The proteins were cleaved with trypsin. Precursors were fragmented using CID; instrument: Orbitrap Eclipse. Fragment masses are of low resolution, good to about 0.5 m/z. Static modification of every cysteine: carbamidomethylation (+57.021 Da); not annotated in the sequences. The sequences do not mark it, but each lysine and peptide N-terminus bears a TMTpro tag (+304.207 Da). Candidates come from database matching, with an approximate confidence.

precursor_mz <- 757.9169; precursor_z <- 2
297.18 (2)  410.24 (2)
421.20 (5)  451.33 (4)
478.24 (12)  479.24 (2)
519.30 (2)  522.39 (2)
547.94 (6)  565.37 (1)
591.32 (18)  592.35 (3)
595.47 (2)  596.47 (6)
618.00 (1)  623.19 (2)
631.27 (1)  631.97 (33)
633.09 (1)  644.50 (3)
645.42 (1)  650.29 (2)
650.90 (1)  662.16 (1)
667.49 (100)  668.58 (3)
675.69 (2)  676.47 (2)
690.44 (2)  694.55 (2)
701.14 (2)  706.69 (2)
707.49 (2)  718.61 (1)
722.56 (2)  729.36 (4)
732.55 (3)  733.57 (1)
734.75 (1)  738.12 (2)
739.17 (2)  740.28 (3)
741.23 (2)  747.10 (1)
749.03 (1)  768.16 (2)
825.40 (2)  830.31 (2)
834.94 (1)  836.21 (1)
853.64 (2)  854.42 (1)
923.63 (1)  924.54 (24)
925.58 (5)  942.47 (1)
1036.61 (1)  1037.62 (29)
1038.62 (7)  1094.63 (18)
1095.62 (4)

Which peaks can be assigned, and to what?
421.20  y4
478.24  y5 +G
591.32  y6 +L
694.55  b3 +LFE
825.40  b4 +M
924.54  b5 +V
1037.62  b6 +L
1094.63  b7 +G
479.24  y5 13C
592.35  y6 13C
925.58  b5 13C
1038.62  b6 13C
1095.62  b7 13C

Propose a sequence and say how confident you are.
LFEMVLGPAAY [high]

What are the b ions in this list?
b3, b4, b5, b6 and b7.